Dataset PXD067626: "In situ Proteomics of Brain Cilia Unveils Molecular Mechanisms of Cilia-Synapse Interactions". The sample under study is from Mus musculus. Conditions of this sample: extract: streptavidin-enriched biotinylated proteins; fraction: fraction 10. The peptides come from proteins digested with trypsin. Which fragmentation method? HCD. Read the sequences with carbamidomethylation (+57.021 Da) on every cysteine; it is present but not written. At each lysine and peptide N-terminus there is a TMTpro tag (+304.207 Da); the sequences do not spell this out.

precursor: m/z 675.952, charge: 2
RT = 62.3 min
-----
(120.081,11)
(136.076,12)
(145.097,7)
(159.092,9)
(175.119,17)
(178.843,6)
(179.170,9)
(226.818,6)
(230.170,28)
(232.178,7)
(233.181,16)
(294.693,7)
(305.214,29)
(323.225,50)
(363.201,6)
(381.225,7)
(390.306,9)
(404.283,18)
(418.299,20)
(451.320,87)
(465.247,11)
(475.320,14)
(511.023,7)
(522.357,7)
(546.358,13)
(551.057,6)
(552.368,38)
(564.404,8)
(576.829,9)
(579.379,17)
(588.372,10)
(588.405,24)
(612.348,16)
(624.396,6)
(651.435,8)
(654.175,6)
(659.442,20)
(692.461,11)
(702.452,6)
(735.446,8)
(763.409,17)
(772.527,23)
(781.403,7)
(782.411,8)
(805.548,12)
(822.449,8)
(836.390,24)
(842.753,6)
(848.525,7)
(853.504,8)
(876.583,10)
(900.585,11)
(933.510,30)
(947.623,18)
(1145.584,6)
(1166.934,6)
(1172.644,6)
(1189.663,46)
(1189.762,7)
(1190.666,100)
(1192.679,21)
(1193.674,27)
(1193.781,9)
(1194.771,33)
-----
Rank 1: VAAILGAK
How sure: 99%
Share of listed intensity explained: 27% | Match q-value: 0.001 | From protein: OTU domain-containing protein 6A (Otud6a, Q6IE21)
Annotated peaks: 305.214 = tag ion | 404.283 = b1 | 451.320 = y1 | 475.320 = b2 | 522.357 = y2 | 546.358 = b3 | 579.379 = y3 | 659.442 = b4 | 692.461 = y4 | 772.527 = b5 | 805.548 = y5 | 876.583 = y6 | 900.585 = b7 | 947.623 = y7